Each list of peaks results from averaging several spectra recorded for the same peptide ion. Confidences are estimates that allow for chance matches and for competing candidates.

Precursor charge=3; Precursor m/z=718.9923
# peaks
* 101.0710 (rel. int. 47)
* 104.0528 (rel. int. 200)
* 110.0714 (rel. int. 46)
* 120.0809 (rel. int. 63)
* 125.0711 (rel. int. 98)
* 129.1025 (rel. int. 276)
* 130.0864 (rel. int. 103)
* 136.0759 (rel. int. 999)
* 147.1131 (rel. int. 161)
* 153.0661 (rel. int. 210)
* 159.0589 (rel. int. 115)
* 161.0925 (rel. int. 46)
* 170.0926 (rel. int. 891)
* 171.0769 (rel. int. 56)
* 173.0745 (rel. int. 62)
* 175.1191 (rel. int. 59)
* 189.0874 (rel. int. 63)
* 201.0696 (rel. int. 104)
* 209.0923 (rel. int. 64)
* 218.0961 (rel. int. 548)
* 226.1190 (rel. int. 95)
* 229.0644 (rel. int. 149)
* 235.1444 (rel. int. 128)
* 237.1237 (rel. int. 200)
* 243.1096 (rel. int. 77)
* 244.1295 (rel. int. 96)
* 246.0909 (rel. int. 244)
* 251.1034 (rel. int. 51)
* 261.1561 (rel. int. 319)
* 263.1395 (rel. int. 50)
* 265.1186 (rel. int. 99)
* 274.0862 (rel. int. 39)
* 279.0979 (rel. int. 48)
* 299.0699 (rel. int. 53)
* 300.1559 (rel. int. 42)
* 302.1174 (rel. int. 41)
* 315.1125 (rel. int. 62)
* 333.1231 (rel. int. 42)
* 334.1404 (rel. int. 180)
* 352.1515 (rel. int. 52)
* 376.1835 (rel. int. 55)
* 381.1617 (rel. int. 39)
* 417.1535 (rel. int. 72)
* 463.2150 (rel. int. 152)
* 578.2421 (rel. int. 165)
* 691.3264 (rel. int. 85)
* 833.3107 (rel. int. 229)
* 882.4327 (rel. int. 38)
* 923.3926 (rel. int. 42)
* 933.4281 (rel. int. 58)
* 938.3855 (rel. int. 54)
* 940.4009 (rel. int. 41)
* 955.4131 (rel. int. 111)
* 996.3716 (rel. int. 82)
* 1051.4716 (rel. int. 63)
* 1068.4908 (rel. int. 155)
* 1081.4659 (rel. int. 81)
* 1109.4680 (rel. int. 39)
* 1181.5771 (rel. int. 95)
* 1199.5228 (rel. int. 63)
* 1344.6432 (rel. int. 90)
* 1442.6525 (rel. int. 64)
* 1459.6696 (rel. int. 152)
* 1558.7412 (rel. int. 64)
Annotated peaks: 101.0710 (immonium Q), 104.0528 (immonium M), 129.1025 (y1-H2O), 130.0864 (y1-NH3), 136.0759 (immonium Y), 147.1131 (y1), 161.0925 (int. ST-CO), 171.0769 (int. ST-H2O), 189.0874 (int. ST), 218.0961 (a2), 229.0644 (b2-NH3), 235.1444 (int. YV-CO), 237.1237 (int. TY-CO), 243.1096 (int. NQ), 244.1295 (y2-NH3), 246.0909 (b2), 251.1034 (int. ID(+21.98)), 261.1561 (y2), 263.1395 (int. YV), 265.1186 (int. TY), 279.0979 (int. DY), 315.1125 (b3-H2O), 333.1231 (b3), 334.1404 (int. STY-H2O), 352.1515 (int. STY), 376.1835 (y3), 463.2150 (y4), 938.3855 (y8-NH3), 955.4131 (y8), 1051.4716 (y9-NH3), 1068.4908 (y9), 1181.5771 (y10), 1344.6432 (y11), 1442.6525 (b12), 1459.6696 (y12), 1558.7412 (y13)
What it could be:
1. NMSTYVDYIINQIDSDNK + a sodium ion in place of a proton (+21.982 Da) (site open)	confident
Organism: Escherichia coli

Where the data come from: The biological material was derived from Escherichia coli. Precursor fragmentation: HCD.